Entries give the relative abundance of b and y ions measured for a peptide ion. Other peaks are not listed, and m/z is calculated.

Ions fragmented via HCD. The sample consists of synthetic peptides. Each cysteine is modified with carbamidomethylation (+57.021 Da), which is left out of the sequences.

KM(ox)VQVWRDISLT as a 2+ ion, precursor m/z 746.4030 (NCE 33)
120.066 21 y1
233.150 25 y2
276.138 47 b2
320.182 3 y3
375.206 16 b3
472.760 6 b7++
503.265 6 b4
530.274 63 b8++
586.816 28 b9++
602.333 11 b5
630.332 57 b10++
686.874 25 b11++
704.394 29 y6
788.412 4 b6
890.473 77 y7
989.541 58 y8
1059.540 7 b8
1117.600 70 y9
1172.625 6 b9
1216.668 100 y10
1259.656 6 b10
1363.704 8 y11

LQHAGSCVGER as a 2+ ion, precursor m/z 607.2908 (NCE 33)
175.119 8 y1
242.150 10 b2
379.209 22 b3
486.719 100 y9++
550.749 3 y10++
620.282 2 y5
707.314 4 y6
764.336 48 y7
835.373 57 y8
972.432 45 y9

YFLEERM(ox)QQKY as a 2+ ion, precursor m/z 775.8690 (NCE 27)
310.176 54 y2
311.139 99 b2
620.803 46 y9++
694.337 53 y10++
1127.515 29 y8
1240.599 53 y9
1241.562 100 b9

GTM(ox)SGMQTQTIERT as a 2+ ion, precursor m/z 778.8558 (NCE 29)
159.076 9 b2
276.167 55 y2
306.112 22 b3
393.144 11 b4
405.209 60 y3
450.165 10 b5
518.293 38 y4
581.206 12 b6
619.341 67 y5
747.400 83 y6
848.447 100 y7
976.506 79 y8
1107.546 30 y9
1164.568 53 y10
1251.600 78 y11

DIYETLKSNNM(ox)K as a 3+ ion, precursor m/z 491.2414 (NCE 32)
147.113 17 y1
229.118 29 b2
294.148 6 y2
369.184 12 y6++
408.191 4 y3
425.726 7 y7++
476.250 44 y8++
522.234 6 y4
532.767 3 b9++
540.771 28 y9++
609.266 48 y5
622.303 100 y10++
737.361 40 y6
850.445 14 y7
951.493 31 y8
1080.535 4 y9

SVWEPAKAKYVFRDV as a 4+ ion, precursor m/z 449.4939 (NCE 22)
118.086 2 y1
187.108 18 b2
399.711 1 y6++
431.915 6 y11+++
469.587 1 b12+++
474.930 1 y12+++
499.277 1 y8++
536.283 3 y4
536.956 100 y13+++
563.324 1 y9++
569.979 4 y14+++
598.843 1 y10++
635.351 1 y5
647.369 65 y11++
711.891 4 y12++
798.414 2 y6

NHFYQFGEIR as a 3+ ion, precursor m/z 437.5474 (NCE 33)
175.119 34 y1
237.637 1 y4++
252.109 66 b2
288.203 66 y2
311.171 2 y5++
399.178 82 b3
417.246 15 y3
474.267 100 y4
530.267 1 y8++
562.241 36 b4
621.336 54 y5
749.394 1 y6

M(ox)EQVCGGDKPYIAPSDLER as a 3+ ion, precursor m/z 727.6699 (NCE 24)
175.119 8 y1
277.085 20 b2
358.682 19 y6++
394.201 10 y7++
405.144 34 b3
504.212 30 b4
580.801 13 y10++
619.305 9 y5
641.266 7 b11++
664.243 7 b5
697.808 7 b12++
716.357 100 y6
730.873 4 y13++
733.326 9 b13++
759.383 19 y14++
787.394 43 y7
839.399 48 y15++
888.933 27 y16++
893.313 6 b8
900.479 13 y8
952.962 20 y17++
1160.595 12 y10

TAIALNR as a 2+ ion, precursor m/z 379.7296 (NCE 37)
173.092 44 b2
175.119 78 y1
402.246 29 y3
473.283 100 y4
586.367 63 y5
657.404 9 y6

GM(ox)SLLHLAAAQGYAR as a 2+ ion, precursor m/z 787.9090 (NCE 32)
175.119 15 y1
292.096 18 b3
405.180 15 b4
529.281 51 y10++
655.323 18 b6
665.335 17 b13++
665.337 17 y6
685.881 28 y13++
736.374 49 y7
807.411 100 y8
920.495 90 y9
1057.554 92 y10
1170.638 35 y11